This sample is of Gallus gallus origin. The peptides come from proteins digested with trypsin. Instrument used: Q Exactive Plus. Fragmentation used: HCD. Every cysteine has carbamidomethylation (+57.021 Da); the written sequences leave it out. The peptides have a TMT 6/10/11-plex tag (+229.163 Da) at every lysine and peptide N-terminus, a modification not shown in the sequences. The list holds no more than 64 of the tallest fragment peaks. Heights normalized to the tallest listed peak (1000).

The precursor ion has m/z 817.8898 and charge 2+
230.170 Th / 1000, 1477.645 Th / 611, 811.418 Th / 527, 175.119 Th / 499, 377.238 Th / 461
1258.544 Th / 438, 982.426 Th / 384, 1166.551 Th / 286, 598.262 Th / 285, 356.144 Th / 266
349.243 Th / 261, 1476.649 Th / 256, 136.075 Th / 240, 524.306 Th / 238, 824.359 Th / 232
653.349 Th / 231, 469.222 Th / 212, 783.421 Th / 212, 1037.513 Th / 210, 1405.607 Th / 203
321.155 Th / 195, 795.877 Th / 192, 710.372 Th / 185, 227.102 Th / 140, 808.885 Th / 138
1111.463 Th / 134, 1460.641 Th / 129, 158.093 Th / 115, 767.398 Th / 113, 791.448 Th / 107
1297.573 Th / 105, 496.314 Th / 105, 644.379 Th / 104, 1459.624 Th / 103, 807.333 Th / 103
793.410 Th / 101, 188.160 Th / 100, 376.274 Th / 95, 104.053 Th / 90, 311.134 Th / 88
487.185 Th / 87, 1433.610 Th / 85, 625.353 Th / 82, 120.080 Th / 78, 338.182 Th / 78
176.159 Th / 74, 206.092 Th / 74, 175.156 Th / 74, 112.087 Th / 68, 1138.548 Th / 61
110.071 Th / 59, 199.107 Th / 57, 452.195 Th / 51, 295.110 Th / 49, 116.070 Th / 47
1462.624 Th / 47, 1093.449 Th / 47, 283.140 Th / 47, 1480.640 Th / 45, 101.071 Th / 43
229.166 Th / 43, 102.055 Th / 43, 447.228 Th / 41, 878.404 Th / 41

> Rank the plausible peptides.
* FFEGTPEEMYR | 0.99

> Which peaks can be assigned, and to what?
m/z 102.06: E immonium
m/z 104.05: M immonium
m/z 112.09: R-NH3 immonium
m/z 120.08: F immonium
m/z 136.08: Y immonium
m/z 158.09: y1-NH3
m/z 175.12: y1
m/z 199.11: internal-TP
m/z 227.10: internal-PE
m/z 230.17: tag ion
m/z 295.11: internal-MY
m/z 321.16: y2-NH3
m/z 338.18: y2
m/z 349.24: a1
m/z 356.14: internal-PEE
m/z 377.24: b1
m/z 452.20: y3-NH3
m/z 469.22: y3
m/z 487.19: internal-PEEM
m/z 496.31: a2
m/z 524.31: b2
m/z 598.26: y4
m/z 625.35: a3
m/z 653.35: b3
m/z 710.37: b4
m/z 783.42: a5
m/z 793.41: b5-H2O
m/z 807.33: y6-NH3
m/z 808.89: p-H2O++
m/z 811.42: b5
m/z 824.36: y6
m/z 982.43: y8
m/z 1037.51: b7
m/z 1093.45: y9-H2O
m/z 1111.46: y9
m/z 1166.55: b8
m/z 1258.54: y10

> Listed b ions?
b1, b2, b3, b4, b5, b7 and b8.

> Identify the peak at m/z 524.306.
The peak at m/z 524.306 comes from b2, that is, the first 2 residues (FF), charge 1+.

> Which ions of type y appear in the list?
y1, y2, y3, y4, y6, y8, y9 and y10.

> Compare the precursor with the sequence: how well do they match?
theoretical_mz=817.8897; error=+0.1 ppm.